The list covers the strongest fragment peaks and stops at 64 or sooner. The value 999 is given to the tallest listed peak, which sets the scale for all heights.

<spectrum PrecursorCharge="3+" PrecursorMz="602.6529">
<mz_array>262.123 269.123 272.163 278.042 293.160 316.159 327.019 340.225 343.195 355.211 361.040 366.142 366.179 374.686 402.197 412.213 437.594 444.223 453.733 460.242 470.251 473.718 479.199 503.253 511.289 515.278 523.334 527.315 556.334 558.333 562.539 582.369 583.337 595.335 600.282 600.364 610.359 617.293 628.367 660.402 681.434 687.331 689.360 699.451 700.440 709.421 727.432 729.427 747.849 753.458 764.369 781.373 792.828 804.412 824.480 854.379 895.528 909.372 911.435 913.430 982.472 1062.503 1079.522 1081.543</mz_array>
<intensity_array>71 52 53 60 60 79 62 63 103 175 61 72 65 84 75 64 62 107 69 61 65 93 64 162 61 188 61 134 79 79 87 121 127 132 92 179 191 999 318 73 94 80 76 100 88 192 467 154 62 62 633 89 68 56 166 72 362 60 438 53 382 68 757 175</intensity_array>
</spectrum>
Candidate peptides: {"KDAVITVPAFFNQAER": 0.99}
Matched intensity: 60% | Backbone bonds with an ion: 8 of 15 | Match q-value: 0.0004 | Neutral mass: 1804.937 Da | Order not shown by the fragments: K1-I5, Q13-R16
Peak assignments: 355.21: b7-18^2 | 366.18: int(AFF) | 503.25: y4 | 527.32: b5 | 595.34: b11^2 | 600.28: y5-17 | 610.36: b6-18 | 617.29: y5 | 628.37: b6 | 709.42: b7-18 | 727.43: b7 | 764.37: y6 | 824.48: b8 | 895.53: b9 | 911.44: y7 | 982.47: y8 | 1062.50: y9-17 | 1079.52: y9

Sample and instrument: Derived from Mus musculus. Experimental condition: material: sperm from caudal epididymis; time: 8 weeks old; multiplexed genotypes: Tmem232 knockout and wild type. Digestion: trypsin. The instrument in this experiment was timsTOF Pro. Charge deconvolution was applied to those fragments whose charge was readable.